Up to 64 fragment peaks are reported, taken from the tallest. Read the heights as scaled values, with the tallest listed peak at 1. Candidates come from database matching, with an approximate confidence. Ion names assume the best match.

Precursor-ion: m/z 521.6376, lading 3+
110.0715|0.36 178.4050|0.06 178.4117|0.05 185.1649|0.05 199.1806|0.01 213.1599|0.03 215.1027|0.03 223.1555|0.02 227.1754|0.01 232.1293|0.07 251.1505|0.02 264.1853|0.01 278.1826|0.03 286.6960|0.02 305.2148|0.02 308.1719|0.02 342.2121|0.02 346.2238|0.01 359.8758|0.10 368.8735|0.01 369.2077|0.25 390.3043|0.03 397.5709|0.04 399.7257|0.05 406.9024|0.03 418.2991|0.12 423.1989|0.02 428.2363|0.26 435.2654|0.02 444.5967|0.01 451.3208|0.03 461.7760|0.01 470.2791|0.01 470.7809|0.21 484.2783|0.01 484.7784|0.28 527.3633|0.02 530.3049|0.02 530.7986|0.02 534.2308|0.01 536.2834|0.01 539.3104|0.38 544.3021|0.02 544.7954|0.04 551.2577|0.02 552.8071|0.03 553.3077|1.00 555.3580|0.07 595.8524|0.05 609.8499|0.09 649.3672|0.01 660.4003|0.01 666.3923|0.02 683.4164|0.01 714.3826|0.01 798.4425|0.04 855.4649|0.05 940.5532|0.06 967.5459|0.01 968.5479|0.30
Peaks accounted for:
y2 +VN	232.1293
b1 +[+304.2071]-I	418.2991
b2 +H	555.3580
b2++	278.1826
b3 +Q	683.4164
b3++	342.2121
b4 +D	798.4425
b4++	399.7257
b5 +G	855.4649
b5++	428.2363
b6 +I	968.5479
b6++	484.7784
b7++ +H	553.3077
b8++ +I	609.8499
b9++ +L	666.3923
y2-NH3	215.1027
b7-H2O++	544.3021
b7-NH3++	544.7954
a1	390.3043
a2	527.3633
a6	940.5532
internal LV-CO	185.1649
internal IL-CO	199.1806
internal LV	213.1599
internal IH-CO	223.1555
internal IL	227.1754
internal IH	251.1505
internal GIH	308.1719
internal DGIH	423.1989
imm H	110.0715
cleaved tag	305.2148
Plausible peptides:
1. [+304.2071]-IHQDGIHILVN (confidence 0.99)
Modifications: a TMTpro tag on the N-terminus | Molecular formula: C64[13C]7H116N18[15N]2O19 | Calculated monoisotopic mass: 1561.8901 Da | Matched intensity: 68% | Bonds covered: 9 of 10 | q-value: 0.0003 | Protein: UDP-N-acetylglucosamine--peptide N-acetylglucosaminyltransferase 110 kDa subunit (OGT, O15294) | Residues: 628-638 | Taxon: Homo sapiens | Measured neutral mass: 1561.891 Da | Specificity: one end was not made by the enzyme | Residues whose order the peaks leave open: V10-N11

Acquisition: Source organism: Homo sapiens. The sample: strain: HCT116; material: cell lysate; extract: soluble fraction after 48-58 °C heat gradient; multiplexed treatments: water control, O-acetyl-ADP-ribose, ADP-ribose, nicotinamide, NAD, AMP (1 mM each). Proteins were digested with trypsin. MS/MS on Orbitrap Fusion Lumos, fragmentation by HCD.